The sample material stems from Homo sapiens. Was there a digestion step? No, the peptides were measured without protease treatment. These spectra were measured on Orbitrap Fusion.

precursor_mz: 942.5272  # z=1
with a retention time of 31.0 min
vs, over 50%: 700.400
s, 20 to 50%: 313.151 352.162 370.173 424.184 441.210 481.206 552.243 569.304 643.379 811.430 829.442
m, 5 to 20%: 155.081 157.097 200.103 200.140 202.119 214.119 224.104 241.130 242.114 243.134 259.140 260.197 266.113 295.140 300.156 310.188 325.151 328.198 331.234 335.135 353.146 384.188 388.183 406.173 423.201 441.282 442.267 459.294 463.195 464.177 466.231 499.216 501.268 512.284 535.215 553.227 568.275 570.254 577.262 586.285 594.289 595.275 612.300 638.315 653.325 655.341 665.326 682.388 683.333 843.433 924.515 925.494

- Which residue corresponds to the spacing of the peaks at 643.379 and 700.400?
  Observed difference: 57.021. Matching residue: glycine (G). Residue mass: 57.021.

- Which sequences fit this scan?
  IEGPSQAKI
Match confidence: 0.99

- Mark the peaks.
  y2 = 260.20, y3 = 331.23, y4 = 459.29, y6 = 643.38, y7 = 700.40, y8 = 829.44, b2 = 243.13, b3 = 300.16, b6 = 612.30, b7 = 683.33, b8 = 811.43, y4-H2O = 441.28, y4-NH3 = 442.27, y7-H2O = 682.39, b5-H2O = 466.23, b6-H2O = 594.29, b6-NH3 = 595.28, b7-H2O = 665.33, a7 = 655.34, prec-H2O = 924.52, prec-NH3 = 925.49, int GPS-H2O = 224.10, int GPS = 242.11, int PSQ-H2O = 295.14, int PSQ = 313.15, int QAK = 328.20, int GPSQ = 370.17, int PSQA = 384.19, int PSQAK = 512.28

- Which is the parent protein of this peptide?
  Filamin-B (FLNB, O75369), residues 586 to 594; the same sequence is also encoded elsewhere (other genes: 1).

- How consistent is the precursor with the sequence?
  +1.8 ppm, based on a calculated m/z of 942.5255.